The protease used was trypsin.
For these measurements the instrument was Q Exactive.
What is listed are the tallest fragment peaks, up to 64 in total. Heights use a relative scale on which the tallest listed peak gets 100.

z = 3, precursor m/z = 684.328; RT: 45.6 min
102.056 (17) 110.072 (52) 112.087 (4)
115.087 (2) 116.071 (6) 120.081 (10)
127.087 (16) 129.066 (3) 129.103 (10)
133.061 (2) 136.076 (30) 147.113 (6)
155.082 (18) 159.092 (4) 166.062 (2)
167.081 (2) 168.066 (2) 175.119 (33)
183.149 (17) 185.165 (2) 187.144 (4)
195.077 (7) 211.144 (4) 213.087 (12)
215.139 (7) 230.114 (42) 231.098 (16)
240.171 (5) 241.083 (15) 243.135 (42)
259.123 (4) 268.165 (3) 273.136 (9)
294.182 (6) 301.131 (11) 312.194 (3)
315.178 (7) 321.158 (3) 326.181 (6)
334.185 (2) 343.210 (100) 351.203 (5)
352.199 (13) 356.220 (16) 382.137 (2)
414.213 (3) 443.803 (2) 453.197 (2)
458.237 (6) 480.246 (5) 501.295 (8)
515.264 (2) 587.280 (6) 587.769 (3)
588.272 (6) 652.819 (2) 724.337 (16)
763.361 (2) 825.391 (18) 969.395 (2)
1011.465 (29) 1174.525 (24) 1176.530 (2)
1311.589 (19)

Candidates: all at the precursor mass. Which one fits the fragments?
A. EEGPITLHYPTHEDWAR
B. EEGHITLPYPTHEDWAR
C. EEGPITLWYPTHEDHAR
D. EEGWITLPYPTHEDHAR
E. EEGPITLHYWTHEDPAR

Best fit: E
b and y ions with a match: 6 for A, 4 for B, 3 for C, 1 for D and 11 for E.

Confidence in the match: almost certain
Interpreted peaks:
343.210  y3
110.072  immonium H
175.119  y1
136.076  immonium Y
1011.465  y8
1174.525  y9
1311.589  y10
825.391  y7
155.082  int(GP)
183.149  int(PI-CO)
102.056  a1
127.087  int(GP-CO)
231.098  a2
724.337  y6
241.083  b2-H2O
352.199  int(TLH)
213.087  int(DP)
301.131  int(HY)
273.136  int(HY-CO)
215.139  int(IT)
458.237  y4
294.182  int(PIT-H2O)
587.280  y5
326.181  y3-NH3
187.144  int(IT-CO)
159.092  immonium W
211.144  int(PI)
112.087  immonium R-NH3
268.165  int(GPI)
414.213  int(LHY)
587.769  y9^2+
312.194  int(PIT)
382.137  int(HED)
515.264  int(TLHY)
763.361  y12^2+